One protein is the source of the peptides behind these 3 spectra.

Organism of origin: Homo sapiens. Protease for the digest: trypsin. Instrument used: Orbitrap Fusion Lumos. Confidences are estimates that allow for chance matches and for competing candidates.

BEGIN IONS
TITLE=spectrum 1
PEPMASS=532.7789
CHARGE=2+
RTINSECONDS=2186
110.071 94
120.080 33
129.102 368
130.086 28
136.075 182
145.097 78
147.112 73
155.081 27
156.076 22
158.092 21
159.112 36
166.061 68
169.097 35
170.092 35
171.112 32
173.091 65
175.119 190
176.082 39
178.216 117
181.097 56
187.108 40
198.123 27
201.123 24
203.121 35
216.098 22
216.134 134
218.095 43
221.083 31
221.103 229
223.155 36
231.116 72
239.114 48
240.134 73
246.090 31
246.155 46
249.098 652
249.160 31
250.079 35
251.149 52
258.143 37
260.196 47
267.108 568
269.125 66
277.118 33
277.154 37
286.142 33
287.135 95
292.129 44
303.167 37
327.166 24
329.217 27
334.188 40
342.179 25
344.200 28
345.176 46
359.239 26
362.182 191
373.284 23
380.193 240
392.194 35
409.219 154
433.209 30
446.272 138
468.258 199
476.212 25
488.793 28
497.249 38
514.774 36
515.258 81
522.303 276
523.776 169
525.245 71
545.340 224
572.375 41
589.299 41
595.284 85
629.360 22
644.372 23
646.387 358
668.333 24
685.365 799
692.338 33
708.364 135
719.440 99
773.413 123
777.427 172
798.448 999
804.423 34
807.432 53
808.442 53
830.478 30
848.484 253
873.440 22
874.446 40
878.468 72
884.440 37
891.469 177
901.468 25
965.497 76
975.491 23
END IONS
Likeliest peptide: EHLYLYAR (high, 99%)
Explained peaks:
110.071 → immonium H
136.075 → immonium Y
158.092 → y1-NH3+
175.119 → y1+
223.155 → int. HL-CO
239.114 → a2+
246.155 → y2+
249.098 → b2-H2O+
249.160 → int. LY-CO
251.149 → int. HL
267.108 → b2+
277.154 → int. LY
362.182 → b3-H2O+
380.193 → b3+
392.194 → y3-NH3+
409.219 → y3+
468.258 → y7++
522.303 → y4+
523.776 → prec-H2O++
525.245 → b4-H2O+
668.333 → y5-NH3+
685.365 → y5+
798.448 → y6+
Probable second peptide in the scan: ATNMTVSAIR (2+, m/z 532.28): b2+ 173.091, b3+ 287.135, y3+ 359.239, y4+ 446.272, y5+ 545.340, y6+ 646.387, y7+ 777.427, y8+ 891.469

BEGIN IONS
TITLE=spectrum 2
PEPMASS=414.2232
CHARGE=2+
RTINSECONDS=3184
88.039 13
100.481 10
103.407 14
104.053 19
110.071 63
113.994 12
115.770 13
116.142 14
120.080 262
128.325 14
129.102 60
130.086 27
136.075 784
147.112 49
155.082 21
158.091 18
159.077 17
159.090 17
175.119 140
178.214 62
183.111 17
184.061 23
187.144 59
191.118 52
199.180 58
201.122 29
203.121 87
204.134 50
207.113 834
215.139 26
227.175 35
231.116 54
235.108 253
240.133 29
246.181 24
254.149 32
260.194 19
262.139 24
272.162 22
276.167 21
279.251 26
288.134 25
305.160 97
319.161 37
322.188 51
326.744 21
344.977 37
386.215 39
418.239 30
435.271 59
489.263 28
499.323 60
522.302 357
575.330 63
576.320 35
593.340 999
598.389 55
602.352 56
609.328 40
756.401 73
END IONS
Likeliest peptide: AYASLFR (high, 99%)
Explained peaks:
120.080 → immonium F
136.075 → immonium Y
158.091 → y1-NH3+
159.077 → int. AS
175.119 → y1+
183.111 → int. SL-H2O
201.122 → int. SL
207.113 → a2+
235.108 → b2+
254.149 → int. ASL-H2O
272.162 → int. ASL
288.134 → b3-H2O+
305.160 → y2-NH3+
322.188 → y2+
435.271 → y3+
522.302 → y4+
575.330 → y5-H2O+
593.340 → y5+
756.401 → y6+

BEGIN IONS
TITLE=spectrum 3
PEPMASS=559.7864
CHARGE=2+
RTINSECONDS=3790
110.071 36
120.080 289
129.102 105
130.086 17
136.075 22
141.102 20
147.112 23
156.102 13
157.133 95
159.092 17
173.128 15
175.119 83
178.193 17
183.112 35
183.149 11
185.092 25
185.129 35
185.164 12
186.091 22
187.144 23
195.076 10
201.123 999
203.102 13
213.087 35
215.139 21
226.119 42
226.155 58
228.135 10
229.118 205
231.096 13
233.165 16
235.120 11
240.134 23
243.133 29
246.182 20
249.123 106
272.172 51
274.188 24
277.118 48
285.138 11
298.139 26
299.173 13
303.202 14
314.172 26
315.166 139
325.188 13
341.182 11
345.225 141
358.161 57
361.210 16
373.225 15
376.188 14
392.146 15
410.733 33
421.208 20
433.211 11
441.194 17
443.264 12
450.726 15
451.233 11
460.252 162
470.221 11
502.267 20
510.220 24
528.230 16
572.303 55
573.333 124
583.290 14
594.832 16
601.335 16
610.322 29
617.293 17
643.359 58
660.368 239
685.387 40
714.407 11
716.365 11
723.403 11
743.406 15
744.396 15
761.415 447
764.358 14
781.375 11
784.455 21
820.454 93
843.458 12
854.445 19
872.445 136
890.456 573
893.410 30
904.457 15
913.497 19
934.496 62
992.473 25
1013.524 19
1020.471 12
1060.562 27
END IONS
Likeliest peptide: DIETSLDAVR (high, 99%)
Explained peaks:
175.119 → y1+
201.123 → a2+
203.102 → int. ET-CO
213.087 → int. ET-H2O
215.139 → int. IE-CO
229.118 → b2+
231.096 → int. ET
243.133 → int. IE
274.188 → y2+
345.225 → y3+
358.161 → b3+
441.194 → b4-H2O+
460.252 → y4+
528.230 → b5-H2O+
573.333 → y5+
660.368 → y6+
743.406 → y7-H2O+
744.396 → y7-NH3+
761.415 → y7+
872.445 → y8-H2O+
890.456 → y8+
Probable second peptide in the scan: FEDPKFEVIEKPQA (3+, m/z 559.62): b2+ 277.118, y3+ 315.166, b3+ 392.146, y4+ 443.264, y5+ 572.303, b5+ 617.293, y6+ 685.387, b6+ 764.358, y7+ 784.455, b7+ 893.410, y8+ 913.497, b8+ 992.473, y9+ 1060.562

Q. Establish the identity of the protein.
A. Retinal-specific phospholipid-transporting ATPase ABCA4 (ABCA4, P78363).